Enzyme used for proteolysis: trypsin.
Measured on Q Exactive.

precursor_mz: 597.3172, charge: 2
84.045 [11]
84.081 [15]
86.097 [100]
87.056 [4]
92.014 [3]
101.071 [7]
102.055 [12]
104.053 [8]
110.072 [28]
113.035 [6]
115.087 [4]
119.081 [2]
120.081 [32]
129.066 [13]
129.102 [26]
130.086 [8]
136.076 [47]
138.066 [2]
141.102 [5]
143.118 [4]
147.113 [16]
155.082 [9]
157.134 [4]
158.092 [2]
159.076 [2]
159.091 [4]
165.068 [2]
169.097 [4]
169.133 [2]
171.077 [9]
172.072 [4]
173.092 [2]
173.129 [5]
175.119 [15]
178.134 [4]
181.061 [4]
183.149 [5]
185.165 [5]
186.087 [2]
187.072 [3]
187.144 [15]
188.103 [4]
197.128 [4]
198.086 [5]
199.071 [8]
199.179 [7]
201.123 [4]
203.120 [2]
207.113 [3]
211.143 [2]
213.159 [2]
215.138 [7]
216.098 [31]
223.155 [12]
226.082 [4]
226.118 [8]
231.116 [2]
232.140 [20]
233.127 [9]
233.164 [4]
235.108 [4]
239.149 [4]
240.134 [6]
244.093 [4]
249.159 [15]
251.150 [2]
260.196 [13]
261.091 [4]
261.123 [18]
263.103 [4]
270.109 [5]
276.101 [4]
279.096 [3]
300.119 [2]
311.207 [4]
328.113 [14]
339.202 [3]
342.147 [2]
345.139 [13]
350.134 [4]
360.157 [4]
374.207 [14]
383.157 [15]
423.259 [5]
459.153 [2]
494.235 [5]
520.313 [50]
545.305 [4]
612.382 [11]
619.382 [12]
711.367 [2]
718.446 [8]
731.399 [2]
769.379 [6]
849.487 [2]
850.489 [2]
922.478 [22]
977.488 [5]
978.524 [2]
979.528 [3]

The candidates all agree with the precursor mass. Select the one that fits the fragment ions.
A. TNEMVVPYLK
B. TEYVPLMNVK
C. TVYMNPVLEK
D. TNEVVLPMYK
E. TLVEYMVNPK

Result: A, TNEMVVPYLK. b and y ions with a match: 10 for A, 1 for B, 2 for C, 5 for D and 2 for E.

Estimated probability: 99%
Fragment ions: 86.097 imm(L/I), 520.313 y4, 136.076 imm(Y), 216.098 b2, 129.102 y1-H2O, 147.113 y1, 84.081 imm(K-NH3), 328.113 b3-NH3, 374.207 int PYL, 345.139 b3, 260.196 y2, 102.055 imm(E), 619.382 y5, 84.045 imm(E-H2O), 199.071 b2-NH3, 718.446 y6, 130.086 y1-NH3, 104.053 imm(M), 423.259 y3, 198.086 b2-H2O, 188.103 a2, 87.056 imm(N), 360.157 int EMV, 978.524 y8, 459.153 b4-NH3, 342.147 int EMV-H2O, 850.489 y7 isotope, 849.487 y7